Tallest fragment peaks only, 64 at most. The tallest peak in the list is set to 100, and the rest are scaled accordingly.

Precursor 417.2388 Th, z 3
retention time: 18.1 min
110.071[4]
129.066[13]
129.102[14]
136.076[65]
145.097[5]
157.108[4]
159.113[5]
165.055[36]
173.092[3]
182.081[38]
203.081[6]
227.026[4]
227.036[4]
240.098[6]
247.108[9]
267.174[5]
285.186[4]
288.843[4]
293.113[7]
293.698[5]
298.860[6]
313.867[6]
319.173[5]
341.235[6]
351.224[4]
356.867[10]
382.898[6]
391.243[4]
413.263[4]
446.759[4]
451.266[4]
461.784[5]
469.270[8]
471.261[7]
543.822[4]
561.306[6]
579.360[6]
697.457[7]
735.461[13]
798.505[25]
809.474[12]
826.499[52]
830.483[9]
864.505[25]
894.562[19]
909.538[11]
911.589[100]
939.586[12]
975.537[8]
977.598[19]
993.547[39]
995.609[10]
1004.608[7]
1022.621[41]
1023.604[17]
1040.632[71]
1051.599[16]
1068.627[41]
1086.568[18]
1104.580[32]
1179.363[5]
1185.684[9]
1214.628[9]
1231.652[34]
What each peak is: 911.59 is a7 | 1040.63 is a8 | 136.08 is immonium Y | 826.50 is b6 | 1068.63 is b8 | 182.08 is y1 | 1104.58 is y8-NH3 | 798.51 is a6 | 1051.60 is b8-NH3 | 129.10 is b2^2 | 809.47 is b6-NH3 | 939.59 is b7 | 697.46 is b5 | 293.11 is y2-H2O | 561.31 is y8^2 | 461.78 is b7-NH3^2
Peptide call: KKRRQELEY, 55% / RQKRKELEY, 35%
Another sequence also explains some of the peaks.
Further peaks fit a co-eluting peptide: QQEERKRLY [z=3] - 451.27 is y3 | 579.36 is y4 | 735.46 is y5 | 864.51 is y6 | 993.55 is y7

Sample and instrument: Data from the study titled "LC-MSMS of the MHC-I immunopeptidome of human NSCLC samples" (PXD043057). Species: Homo sapiens. Experimental condition: material: lung tumor tissue; clinical group: non-small cell lung carcinoma; extract: MHC class I immunoprecipitation (W6/32), eluted peptides. Was there a digestion step? No, the peptides were measured without protease treatment. These spectra were measured on orbitrap.